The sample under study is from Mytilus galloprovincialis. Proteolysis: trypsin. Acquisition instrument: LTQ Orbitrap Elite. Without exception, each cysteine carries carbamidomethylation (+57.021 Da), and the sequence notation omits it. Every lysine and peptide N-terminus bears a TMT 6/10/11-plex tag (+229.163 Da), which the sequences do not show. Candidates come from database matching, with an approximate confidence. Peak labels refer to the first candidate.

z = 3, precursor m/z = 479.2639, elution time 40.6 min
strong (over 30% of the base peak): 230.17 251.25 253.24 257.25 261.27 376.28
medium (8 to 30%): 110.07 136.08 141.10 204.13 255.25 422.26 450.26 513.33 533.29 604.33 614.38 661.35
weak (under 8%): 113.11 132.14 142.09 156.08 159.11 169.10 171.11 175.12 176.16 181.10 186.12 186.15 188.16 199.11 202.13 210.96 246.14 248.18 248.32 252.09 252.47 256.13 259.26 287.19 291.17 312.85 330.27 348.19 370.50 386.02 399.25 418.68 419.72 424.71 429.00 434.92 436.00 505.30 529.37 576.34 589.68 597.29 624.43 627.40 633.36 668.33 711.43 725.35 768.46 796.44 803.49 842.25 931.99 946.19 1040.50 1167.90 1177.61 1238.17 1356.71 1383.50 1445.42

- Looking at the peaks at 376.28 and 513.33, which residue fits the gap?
  The gap amounts to 137.05; the matching residue is histidine (H) at residue mass 137.06.

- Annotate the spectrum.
  376.28 y1 | 513.33 y2 | 614.38 y3 | 711.43 y4 | 768.46 y5 | 287.19 b1 | 450.26 b2 | 597.29 b3 | 668.33 b4 | 725.35 b5 | 533.29 b3-CH4SO | 604.33 b4-CH4SO | 661.35 b5-CH4SO | 422.26 a2 | 256.13 internal-GPT | 110.07 immonium H | 136.08 immonium Y | 230.17 intact tag

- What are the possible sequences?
  GYM(+15.99)AGPTHK (0.99)

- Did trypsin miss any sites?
  None were missed.